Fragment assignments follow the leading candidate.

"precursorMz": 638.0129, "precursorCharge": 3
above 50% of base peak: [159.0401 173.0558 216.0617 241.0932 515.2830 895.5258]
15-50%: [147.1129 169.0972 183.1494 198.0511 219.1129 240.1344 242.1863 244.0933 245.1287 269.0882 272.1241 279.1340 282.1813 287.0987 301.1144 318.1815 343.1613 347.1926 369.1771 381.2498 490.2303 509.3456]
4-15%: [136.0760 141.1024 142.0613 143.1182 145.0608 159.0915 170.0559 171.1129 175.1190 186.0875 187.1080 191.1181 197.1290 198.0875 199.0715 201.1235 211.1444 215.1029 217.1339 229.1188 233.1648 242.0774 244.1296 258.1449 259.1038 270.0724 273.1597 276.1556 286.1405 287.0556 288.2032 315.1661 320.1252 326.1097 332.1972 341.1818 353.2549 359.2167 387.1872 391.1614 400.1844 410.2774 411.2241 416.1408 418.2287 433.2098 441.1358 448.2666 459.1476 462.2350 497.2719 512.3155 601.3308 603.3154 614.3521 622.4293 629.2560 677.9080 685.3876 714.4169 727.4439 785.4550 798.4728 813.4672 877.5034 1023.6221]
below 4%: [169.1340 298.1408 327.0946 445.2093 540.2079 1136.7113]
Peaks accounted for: {"141.10": "int. PA-CO", "143.12": "int. VA-CO", "145.06": "int. GD-CO", "147.11": "y1", "159.04": "b1", "169.10": "int. PA", "169.13": "int. VP-CO", "171.11": "int. VA", "173.06": "int. GD", "183.15": "int. PL-CO", "186.09": "int. GAG", "187.11": "int. DV-CO", "191.12": "int. AF-CO", "197.13": "int. VP", "198.05": "b2-H2O", "211.14": "int. PL", "215.10": "int. DV", "216.06": "b2", "219.11": "int. AF", "240.13": "int. PAA", "242.19": "int. IK", "244.09": "int. AGD", "258.14": "y5^2", "259.10": "a3", "269.09": "b3-H2O", "272.12": "int. GDV", "276.16": "y2", "282.18": "int. PLA", "286.14": "int. DVA", "287.10": "b3", "301.11": "int. GAGD", "318.18": "int. VAF", "326.11": "b4-H2O", "332.20": "int. AFI", "343.16": "int. AGDV", "347.19": "y3", "369.18": "int. PAAE", "381.25": "int. PLAV", "410.28": "int. KPLA", "418.23": "y4", "433.21": "int. DVAF", "441.14": "b5-H2O", "448.27": "y9^2", "459.15": "b5", "497.27": "y5-H2O", "512.32": "y10^2", "515.28": "y5", "540.21": "b6-H2O", "614.35": "y6", "629.26": "b7", "677.91": "y13^2", "685.39": "y7", "727.44": "y14^2", "798.47": "y8", "813.47": "y16^2", "877.50": "y18^2", "895.53": "y9", "1023.62": "y10", "1136.71": "y11"}
Possible peptides:
1) [Carbamyl]-DGAGDVAFIKPLAVPAAEK - more likely than not, 80%
Observed mass: 1911.017 Da

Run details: Peptides were generated by digestion with trypsin. Fragmentation: HCD; instrument: Q Exactive.